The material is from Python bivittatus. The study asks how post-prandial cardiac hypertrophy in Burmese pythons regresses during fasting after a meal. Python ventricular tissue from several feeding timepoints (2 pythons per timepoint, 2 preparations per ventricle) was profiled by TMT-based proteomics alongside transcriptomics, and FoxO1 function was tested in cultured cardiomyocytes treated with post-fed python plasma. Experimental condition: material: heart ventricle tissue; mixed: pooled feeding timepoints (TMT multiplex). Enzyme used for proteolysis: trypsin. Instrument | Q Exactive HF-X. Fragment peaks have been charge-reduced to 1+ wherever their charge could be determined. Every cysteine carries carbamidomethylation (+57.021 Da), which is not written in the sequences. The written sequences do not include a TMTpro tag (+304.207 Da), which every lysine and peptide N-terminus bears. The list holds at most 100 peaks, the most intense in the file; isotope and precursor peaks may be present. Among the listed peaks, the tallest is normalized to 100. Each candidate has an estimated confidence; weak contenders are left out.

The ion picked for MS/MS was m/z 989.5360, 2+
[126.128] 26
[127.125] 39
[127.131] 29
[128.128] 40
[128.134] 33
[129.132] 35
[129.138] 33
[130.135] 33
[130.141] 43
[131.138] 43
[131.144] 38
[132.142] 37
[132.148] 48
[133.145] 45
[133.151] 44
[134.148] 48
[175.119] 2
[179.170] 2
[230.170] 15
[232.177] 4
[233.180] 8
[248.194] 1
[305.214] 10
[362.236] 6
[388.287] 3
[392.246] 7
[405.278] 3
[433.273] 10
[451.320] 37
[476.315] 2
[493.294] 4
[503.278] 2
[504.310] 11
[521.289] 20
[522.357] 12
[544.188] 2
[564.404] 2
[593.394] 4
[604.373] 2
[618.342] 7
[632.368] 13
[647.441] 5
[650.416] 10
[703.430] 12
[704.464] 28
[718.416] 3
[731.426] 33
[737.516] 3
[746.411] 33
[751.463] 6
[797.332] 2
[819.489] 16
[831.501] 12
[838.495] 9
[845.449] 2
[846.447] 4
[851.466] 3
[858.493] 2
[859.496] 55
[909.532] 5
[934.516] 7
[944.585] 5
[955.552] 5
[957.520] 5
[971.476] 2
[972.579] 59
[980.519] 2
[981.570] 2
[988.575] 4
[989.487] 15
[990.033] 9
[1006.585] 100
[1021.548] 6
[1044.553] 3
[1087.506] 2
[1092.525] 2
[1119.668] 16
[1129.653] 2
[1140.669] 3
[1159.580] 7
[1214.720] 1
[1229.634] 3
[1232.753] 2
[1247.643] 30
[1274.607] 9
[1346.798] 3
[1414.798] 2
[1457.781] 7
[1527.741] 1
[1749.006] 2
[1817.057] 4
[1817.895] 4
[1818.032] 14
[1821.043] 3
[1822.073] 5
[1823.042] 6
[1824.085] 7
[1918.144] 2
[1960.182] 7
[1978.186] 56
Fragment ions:
reporter ion 126.128
reporter ion 127.125
reporter ion 127.131
reporter ion 128.128
reporter ion 128.134
reporter ion 129.132
reporter ion 129.138
reporter ion 130.135
reporter ion 130.141
reporter ion 131.138
reporter ion 131.144
reporter ion 132.142
reporter ion 132.148
reporter ion 133.145
reporter ion 133.151
reporter ion 134.148
intact tag 305.214
b1 392.246
y1 451.320
a2 493.294
b2-18 503.278
b2 521.289
internal-PESN(deam)D 544.188
b3 618.342
y3 647.441
a4 703.430
y4 704.464
b4 731.426
y5 819.489
y6 934.516
b6 957.520
y7 1021.548
b7 1044.553
b8 1159.580
y9-18 1229.634
y9 1247.643
b9 1274.607
y11 1457.781
b12 1527.741
What it could be:
1. SEPIPESN(deam)DGPVK [firm, 99%]
PTMs: deamidation on N8; Molecular formula: C74[13C]14H142N16[15N]4O30; Calculated monoisotopic mass: 1977.0552 Da; Backbone bonds with an ion: 10 of 12; Organism: Python bivittatus